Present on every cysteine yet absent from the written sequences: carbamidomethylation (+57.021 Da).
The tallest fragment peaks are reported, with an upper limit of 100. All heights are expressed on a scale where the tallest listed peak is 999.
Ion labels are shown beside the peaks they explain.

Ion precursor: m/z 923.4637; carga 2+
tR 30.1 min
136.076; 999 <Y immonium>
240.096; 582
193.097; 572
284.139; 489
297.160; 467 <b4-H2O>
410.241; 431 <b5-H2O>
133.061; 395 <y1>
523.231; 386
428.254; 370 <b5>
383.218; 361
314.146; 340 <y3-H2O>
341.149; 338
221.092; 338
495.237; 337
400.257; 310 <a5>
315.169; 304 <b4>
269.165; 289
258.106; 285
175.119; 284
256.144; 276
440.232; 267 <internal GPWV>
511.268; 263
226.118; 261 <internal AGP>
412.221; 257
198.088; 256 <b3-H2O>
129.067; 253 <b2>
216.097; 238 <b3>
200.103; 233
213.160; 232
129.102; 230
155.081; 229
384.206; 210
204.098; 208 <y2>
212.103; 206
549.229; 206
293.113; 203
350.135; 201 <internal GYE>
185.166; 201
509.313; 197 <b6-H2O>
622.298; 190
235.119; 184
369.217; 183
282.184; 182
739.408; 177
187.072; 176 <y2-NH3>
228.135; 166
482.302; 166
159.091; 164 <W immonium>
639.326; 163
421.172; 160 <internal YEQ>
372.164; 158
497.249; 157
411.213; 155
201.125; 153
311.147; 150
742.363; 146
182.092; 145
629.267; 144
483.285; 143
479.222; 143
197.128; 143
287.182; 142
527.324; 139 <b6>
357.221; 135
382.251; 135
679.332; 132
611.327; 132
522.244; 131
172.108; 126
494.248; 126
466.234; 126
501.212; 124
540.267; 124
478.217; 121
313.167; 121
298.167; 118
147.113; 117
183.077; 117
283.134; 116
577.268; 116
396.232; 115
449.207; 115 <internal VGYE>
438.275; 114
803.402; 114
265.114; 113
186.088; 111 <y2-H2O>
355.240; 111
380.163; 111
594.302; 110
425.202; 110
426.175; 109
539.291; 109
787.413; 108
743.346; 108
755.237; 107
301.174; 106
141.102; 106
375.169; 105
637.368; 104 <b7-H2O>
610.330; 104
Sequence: AGSVLVQAGPWVGYEQAN
ID confidence: 70%
Runners-up: anything else - 30%
Neutral mass: 1844.913 Da

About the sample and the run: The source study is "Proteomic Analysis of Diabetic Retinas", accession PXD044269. The analysed material came from Mus musculus. Sample conditions: strain: C57BL/6J; material: retina; extract: global proteome (no glycan enrichment). Enzyme used for proteolysis: trypsin. The measurements used LTQ Orbitrap Velos as the mass spectrometer and HCD for fragmentation.